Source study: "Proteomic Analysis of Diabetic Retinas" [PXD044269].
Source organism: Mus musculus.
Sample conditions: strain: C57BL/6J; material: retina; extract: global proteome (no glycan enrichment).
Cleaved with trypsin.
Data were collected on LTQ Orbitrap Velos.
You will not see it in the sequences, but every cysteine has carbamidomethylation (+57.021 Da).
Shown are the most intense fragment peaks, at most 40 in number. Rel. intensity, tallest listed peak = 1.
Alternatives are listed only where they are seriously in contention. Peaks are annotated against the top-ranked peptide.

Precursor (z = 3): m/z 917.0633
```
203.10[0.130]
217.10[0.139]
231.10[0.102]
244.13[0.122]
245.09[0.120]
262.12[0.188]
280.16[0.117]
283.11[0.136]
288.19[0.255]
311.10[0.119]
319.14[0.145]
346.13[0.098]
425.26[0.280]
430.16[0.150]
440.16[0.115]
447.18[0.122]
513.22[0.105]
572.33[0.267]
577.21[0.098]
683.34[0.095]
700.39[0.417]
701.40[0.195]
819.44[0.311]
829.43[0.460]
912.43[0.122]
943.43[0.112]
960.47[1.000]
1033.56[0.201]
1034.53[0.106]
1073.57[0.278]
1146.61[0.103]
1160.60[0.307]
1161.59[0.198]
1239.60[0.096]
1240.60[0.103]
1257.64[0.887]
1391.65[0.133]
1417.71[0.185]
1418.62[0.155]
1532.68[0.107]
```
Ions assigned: y3 +HLR 425.26, y4 +F 572.33, y5 +Q 700.39, y6 +E 829.43, y7 +M 960.47, y8 +I 1073.57, y9 +S 1160.60, y10 +P 1257.64, y12 +DC 1532.68, b2 +FN 262.12, b3 +G 319.14, y10-NH3 1240.60, b2-NH3 245.09, b4-NH3 430.16, b5-NH3 577.21, internal TT 203.10, internal ET 231.10, internal M[Oxidation]Y-CO 283.11, internal M[Oxidation]Y 311.10, internal TED 346.13
Rank 1: FNGQM[Oxidation]YETTEDCPSIMEQFHLR (99%)
Precursor mass error: +2.3 ppm; Intensity explained: 64%; Bonds covered: 11 of 21; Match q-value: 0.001; From protein: Gamma-crystallin S (Crygs, O35486); Location: 104-125; Specificity: one end was not made by the enzyme